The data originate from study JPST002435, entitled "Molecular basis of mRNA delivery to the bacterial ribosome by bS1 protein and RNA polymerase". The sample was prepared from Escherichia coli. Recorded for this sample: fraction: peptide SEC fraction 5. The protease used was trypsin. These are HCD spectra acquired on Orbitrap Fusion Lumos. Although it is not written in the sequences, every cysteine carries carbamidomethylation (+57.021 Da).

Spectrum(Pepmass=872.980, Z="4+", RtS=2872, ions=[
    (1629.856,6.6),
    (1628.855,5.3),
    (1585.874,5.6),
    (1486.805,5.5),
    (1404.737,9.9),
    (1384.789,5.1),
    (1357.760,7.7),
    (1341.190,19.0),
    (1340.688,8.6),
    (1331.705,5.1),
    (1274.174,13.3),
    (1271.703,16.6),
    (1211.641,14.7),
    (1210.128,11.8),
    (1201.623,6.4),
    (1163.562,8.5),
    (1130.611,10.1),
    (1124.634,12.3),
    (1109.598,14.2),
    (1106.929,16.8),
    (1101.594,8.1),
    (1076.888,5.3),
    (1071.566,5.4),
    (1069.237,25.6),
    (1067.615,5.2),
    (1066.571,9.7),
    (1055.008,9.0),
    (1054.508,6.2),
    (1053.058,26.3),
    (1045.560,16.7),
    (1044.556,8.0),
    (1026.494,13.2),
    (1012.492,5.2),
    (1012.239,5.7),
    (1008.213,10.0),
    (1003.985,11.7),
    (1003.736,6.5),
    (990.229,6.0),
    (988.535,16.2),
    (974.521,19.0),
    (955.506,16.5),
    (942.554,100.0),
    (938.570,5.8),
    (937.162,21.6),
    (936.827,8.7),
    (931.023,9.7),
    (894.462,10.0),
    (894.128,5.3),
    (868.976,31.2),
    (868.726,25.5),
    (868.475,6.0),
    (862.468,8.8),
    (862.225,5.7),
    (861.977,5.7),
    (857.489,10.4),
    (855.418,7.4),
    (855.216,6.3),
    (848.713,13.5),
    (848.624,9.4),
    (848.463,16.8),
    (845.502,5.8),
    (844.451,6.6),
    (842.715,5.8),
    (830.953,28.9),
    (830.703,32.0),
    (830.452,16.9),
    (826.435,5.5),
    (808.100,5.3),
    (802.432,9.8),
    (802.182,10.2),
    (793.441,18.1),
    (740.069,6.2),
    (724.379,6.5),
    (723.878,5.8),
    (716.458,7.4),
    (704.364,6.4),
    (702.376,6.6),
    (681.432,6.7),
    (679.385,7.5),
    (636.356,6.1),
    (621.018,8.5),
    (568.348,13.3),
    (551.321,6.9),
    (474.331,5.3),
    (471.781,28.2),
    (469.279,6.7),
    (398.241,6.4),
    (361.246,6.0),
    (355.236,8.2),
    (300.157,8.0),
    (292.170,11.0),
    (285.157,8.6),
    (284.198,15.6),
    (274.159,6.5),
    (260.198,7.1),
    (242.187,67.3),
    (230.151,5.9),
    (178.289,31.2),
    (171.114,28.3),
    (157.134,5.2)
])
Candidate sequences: unidentified